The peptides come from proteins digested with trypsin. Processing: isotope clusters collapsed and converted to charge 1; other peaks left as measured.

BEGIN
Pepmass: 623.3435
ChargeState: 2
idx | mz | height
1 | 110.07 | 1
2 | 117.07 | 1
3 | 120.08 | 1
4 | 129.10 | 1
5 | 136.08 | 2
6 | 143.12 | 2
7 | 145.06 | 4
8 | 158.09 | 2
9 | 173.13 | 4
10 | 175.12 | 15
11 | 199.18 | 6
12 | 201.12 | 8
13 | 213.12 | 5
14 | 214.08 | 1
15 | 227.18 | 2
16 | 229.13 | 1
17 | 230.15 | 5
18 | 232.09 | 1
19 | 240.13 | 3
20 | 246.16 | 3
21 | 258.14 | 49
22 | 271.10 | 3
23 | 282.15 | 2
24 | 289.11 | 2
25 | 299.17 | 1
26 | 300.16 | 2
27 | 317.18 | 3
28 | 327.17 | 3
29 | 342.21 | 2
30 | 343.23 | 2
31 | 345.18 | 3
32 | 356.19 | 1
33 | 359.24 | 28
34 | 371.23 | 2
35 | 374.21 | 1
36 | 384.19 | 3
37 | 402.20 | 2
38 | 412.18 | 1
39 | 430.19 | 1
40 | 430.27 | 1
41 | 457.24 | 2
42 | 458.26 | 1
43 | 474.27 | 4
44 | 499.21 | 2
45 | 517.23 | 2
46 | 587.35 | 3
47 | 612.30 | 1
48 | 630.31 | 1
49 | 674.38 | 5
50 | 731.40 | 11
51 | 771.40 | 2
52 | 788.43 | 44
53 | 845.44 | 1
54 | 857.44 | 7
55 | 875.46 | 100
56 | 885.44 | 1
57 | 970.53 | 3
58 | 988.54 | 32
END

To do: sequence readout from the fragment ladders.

Precursor m/z 623.3435 at 2+ works out to 1244.672 Da neutral mass.

The y ladder begins at 19.018 (water plus a proton) and is read from the C-terminus:
y1 175.12: +156.10 = R
y2 246.16: +71.04 = A
y3 359.24: +113.08 = L/I
y4 474.27: +115.03 = D
y5 587.35: +113.08 = L/I
y6 674.38: +87.03 = S
y7 731.40: +57.02 = G
y8 788.43: +57.03 = G
y9 875.46: +87.03 = S
y10 988.54: +113.08 = L/I
Delta (MH+ - last y): 257.14 = maybe E + K, or R + T; order not shown

The b series goes from the N-terminus, and its starting value is a proton (1.007):
b2 145.06: +144.05 = maybe G + S; order not shown
b3 258.14: +113.08 = L/I
b4 371.23: +113.09 = L/I
b5 458.26: +87.03 = S

Putting the steps together: <gap 144.05>LLSGGSLDLAR. This is not a full sequence. L = Leu or Ile.

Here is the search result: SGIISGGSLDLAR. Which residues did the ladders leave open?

The gap of 144.05 is SG, calculated 144.053.
Whole peptide: calculated 1244.672 Da, measured 1244.672.

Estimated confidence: firm, 99%
Labelled peaks: 175.12 is y1+ | 246.16 is y2+ | 359.24 is y3+ | 474.27 is y4+ | 587.35 is y5+ | 674.38 is y6+ | 731.40 is y7+ | 788.43 is y8+ | 875.46 is y9+ | 988.54 is y10+ | 145.06 is b2+ | 258.14 is b3+ | 371.23 is b4+ | 458.26 is b5+ | 158.09 is y1-NH3+ | 229.13 is y2-NH3+ | 342.21 is y3-NH3+ | 457.24 is y4-NH3+ | 771.40 is y8-NH3+ | 857.44 is y9-H2O+ | 970.53 is y10-H2O+ | 240.13 is b3-H2O+ | 117.07 is a2+ | 230.15 is a3+ | 343.23 is a4+ | 430.27 is a5+ | 173.13 is int IS-CO | 199.18 is int II-CO | 201.12 is int IS | 227.18 is int II | 289.11 is int SGGS | 300.16 is int DLA